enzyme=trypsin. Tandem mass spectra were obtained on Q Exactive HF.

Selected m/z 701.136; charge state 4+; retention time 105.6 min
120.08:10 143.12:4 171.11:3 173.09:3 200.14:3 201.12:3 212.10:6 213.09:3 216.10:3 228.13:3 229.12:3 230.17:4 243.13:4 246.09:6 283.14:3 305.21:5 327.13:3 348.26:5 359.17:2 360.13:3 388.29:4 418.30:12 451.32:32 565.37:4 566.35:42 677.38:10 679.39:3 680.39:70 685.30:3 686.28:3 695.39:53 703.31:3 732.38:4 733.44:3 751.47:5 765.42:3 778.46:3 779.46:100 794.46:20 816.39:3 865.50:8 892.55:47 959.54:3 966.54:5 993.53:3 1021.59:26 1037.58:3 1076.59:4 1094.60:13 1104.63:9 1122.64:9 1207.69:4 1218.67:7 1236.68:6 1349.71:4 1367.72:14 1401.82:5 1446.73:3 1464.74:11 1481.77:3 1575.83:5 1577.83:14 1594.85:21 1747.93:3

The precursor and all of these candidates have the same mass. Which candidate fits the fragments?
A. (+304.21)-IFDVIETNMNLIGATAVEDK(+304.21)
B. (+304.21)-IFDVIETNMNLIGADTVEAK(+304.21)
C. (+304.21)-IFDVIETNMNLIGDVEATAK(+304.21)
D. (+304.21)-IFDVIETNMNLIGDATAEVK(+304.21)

(+304.21)-IFDVIETNMNLIGATAVEDK(+304.21), labeled A. Compare the matched b and y ions: 20 for A, 16 for B, 15 for C and 15 for D.

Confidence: 0.99
Annotated peaks:
* 120.08 = immonium F
* 143.12 = internal IG-CO
* 171.11 = internal IG
* 173.09 = internal AT
* 200.14 = internal NL-CO
* 201.12 = internal VE-CO
* 216.10 = internal TN
* 228.13 = internal NL
* 229.12 = internal VE
* 243.13 = internal IE
* 246.09 = internal NM
* 305.21 = intact tag
* 359.17 = internal MNL
* 360.13 = internal NMN
* 418.30 = b(1)
* 451.32 = y(1)
* 565.37 = b(2)
* 566.35 = y(2)
* 677.38 = y(3)-H2O
* 680.39 = b(3)
* 695.39 = y(3)
* 751.47 = a(4)
* 779.46 = b(4)
* 794.46 = y(4)
* 865.50 = y(5)
* 892.55 = b(5)
* 966.54 = y(6)
* 1021.59 = b(6)
* 1037.58 = y(7)
* 1076.59 = y(8)-H2O
* 1094.60 = y(8)
* 1104.63 = b(7)-H2O
* 1122.64 = b(7)
* 1207.69 = y(9)
* 1218.67 = b(8)-H2O
* 1236.68 = b(8)
* 1349.71 = b(9)-H2O
* 1367.72 = b(9)
* 1464.74 = b(10)-NH3
* 1481.77 = b(10)
* 1577.83 = b(11)-NH3
* 1594.85 = b(11)
* 1747.93 = b(13)-NH3